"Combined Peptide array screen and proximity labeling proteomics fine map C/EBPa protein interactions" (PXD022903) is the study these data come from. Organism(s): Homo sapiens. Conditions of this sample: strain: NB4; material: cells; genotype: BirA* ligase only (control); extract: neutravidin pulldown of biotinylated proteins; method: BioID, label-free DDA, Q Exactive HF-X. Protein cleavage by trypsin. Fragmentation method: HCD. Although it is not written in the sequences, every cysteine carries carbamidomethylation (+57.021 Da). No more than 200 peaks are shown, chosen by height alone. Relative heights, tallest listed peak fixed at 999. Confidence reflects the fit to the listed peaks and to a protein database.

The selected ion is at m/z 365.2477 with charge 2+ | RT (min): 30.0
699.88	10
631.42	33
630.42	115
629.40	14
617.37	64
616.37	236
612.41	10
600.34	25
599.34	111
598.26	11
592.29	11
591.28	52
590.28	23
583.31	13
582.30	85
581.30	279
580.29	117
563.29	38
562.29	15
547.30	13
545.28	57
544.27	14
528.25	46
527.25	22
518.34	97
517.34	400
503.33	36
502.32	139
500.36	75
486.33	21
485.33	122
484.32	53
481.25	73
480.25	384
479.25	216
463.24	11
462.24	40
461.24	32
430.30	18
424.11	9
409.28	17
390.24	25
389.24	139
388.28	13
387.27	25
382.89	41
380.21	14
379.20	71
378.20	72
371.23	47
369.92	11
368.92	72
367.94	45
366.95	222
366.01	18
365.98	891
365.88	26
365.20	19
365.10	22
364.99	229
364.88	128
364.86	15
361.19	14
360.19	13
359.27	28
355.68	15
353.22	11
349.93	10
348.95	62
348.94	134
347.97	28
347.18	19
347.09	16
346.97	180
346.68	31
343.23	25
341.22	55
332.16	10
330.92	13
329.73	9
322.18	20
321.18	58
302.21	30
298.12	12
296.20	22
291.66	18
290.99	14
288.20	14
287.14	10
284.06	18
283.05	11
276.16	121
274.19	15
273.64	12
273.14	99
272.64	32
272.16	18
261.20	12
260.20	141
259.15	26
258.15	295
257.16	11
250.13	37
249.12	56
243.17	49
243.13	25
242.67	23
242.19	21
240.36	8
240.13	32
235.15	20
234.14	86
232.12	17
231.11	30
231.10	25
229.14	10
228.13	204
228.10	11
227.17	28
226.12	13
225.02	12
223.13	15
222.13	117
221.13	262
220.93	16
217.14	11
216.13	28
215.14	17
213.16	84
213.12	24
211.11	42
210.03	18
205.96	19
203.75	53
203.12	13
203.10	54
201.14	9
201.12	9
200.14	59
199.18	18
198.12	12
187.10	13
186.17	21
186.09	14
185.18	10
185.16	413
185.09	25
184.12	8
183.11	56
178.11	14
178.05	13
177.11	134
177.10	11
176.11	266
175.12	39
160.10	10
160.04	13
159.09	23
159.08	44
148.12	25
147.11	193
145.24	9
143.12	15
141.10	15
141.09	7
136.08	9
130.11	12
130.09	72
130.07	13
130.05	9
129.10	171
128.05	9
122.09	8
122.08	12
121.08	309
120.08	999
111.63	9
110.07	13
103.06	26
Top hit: VISAVIK
Chance of being right: 0.98
Chemical formula: C34H64N8O9
Intensity explained: 17%
Backbone bonds with an ion: 6 of 6
Precursor neutral mass: 728.481 Da
Residues whose order the peaks leave open: none
Peak labels: 129.10 y1-18; 130.09 y1-17; 147.11 y1; 148.12 y1 13C; 185.16 a2; 186.17 a2 13C; 213.16 b2; 242.19 y2-18; 243.17 y2-17; 260.20 y2; 261.20 y2 13C; 343.23 a4; 353.22 b4-18; 359.27 y3; 371.23 b4; 430.30 y4; 517.34 y5; 518.34 y5 13C; 612.41 y6-18; 630.42 y6; 631.42 y6 13C